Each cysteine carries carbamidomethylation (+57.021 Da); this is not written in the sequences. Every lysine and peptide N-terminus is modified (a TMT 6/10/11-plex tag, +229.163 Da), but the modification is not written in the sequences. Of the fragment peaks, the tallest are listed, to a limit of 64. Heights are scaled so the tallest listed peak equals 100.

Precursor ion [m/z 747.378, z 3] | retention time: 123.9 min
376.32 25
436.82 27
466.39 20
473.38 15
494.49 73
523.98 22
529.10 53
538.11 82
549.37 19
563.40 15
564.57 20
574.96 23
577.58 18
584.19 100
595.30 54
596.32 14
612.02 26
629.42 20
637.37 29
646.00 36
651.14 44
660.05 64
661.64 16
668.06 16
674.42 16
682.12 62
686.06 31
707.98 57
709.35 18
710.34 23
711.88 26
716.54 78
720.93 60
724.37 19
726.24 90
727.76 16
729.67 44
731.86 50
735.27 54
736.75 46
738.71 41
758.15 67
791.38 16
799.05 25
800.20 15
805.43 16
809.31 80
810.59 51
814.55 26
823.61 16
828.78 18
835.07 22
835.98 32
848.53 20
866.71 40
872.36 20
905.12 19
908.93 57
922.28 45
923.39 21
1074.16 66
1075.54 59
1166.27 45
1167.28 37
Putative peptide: VHYENN(deam)SPFLTITSMTR
Match confidence: favoured, 80%
Could also be: VHYEN(deam)NSPFLTITSMTR - outside chance, 15%
Localization is not certain.
Source protein: Dolichyl-diphosphooligosaccharide--protein glycosyltransferase subunit 1 (RPN1, P04843)
Precursor neutral mass: 2239.112 Da
Fragment matches (top candidate): 584.19: y10 2+, 809.31: y7, 716.54: b10 2+, 758.15: b4, 1074.16: b7, 660.05: b9 2+, 707.98: y6, 595.30: y5, 1166.27: y10, 922.28: y8, 1167.28: y10 isotope, 436.82: b5 2+, 923.39: y8 isotope, 872.36: b5, 823.61: b12 2+, 596.32: y5 isotope

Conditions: The sample was prepared from Homo sapiens. Sample conditions: run type: fraction series; material: hiPSC-derived pancreatic endocrine cells and adult pancreatic islets (mixed in TMT pool); extract: basic pH reversed-phase peptide fraction. The digest was prepared with trypsin. MS2 spectra: CID, acquired on Orbitrap Fusion. Fragment m/z values are accurate only to about 0.5.